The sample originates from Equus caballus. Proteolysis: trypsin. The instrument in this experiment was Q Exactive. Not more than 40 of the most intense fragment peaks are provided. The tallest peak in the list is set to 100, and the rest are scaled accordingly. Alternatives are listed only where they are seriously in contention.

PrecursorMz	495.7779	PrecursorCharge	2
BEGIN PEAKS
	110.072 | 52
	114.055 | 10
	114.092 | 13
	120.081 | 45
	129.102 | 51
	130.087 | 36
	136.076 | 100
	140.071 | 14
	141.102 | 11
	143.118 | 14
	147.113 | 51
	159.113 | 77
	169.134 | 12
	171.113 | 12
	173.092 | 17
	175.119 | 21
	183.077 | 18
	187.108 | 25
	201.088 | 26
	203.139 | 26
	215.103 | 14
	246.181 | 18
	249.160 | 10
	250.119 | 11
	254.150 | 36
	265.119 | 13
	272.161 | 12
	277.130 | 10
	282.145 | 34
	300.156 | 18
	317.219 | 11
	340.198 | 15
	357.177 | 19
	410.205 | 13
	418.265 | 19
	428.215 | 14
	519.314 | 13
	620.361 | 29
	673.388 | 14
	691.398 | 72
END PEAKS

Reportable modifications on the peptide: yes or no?
Yes, it carries acetylation on the N-terminus.

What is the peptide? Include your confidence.
[Acetyl]-ASVATTTAVK (very high, 99%)

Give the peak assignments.
y1: 147.113
y2: 246.181
y3: 317.219
y4: 418.265
y5: 519.314
y6: 620.361
y7: 691.398
b1: 114.055
b2: 201.088
b3: 300.156
y1-H2O: 129.102
y1-NH3: 130.087
y7-H2O: 673.388
b2-H2O: 183.077
b3-H2O: 282.145
a2: 173.092
a3: 272.161

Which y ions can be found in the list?
y1, y2, y3, y4, y5, y6 and y7.

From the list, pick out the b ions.
b1, b2 and b3.